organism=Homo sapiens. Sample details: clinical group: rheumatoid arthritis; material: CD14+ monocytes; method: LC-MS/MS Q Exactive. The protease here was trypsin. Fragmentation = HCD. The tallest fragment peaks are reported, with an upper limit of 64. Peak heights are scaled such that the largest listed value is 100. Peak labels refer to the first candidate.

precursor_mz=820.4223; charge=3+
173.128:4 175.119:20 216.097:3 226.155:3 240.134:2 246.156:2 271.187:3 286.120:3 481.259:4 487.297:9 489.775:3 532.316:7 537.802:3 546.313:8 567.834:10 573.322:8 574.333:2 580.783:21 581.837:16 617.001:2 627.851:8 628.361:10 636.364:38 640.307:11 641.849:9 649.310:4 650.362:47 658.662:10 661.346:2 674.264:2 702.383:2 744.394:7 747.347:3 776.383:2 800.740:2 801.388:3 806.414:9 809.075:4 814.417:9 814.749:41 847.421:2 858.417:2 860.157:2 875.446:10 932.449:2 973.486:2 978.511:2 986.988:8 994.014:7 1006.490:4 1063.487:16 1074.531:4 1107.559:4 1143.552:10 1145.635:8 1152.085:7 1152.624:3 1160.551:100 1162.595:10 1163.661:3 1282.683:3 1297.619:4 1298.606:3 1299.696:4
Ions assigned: y1 at 175.12; y2 at 246.16; y4 at 487.30; y6 at 744.39; y7 at 875.45; y8 at 1006.49; y9 at 1063.49; y10 at 1160.55; y10++ at 580.78; y11 at 1297.62; y11++ at 649.31; y21++ at 1152.09; b9++ at 489.78; b10++ at 546.31; b11++ at 581.84; b12 at 1299.70; b12++ at 650.36; b18++ at 986.99; b20++ at 1107.56; y7-NH3 at 858.42; y11-H2O++ at 640.31; y21-NH3++ at 1143.55; b9-NH3++ at 481.26; b10-NH3++ at 537.80; b11-NH3 at 1145.64; b11-NH3++ at 573.32; b12-NH3 at 1282.68; b12-NH3++ at 641.85; parent-H2O+++ at 814.42; parent-NH3+++ at 814.75; int. PGM at 286.12; int. PGMMQE at 674.26
Candidates, best first: {"RRPLGHGFGLAHPGMMQELQAR": "very high, 99%"}
PTMs: none
Share of listed intensity explained: 70%
From protein: Apolipoprotein B receptor (APOBR, Q0VD83)
Position in protein: 1069-1090
Taxon: Homo sapiens
Measured neutral mass: 2458.245 Da
Stretches of unproven order: R2-G9, Q17-E18, L19-Q20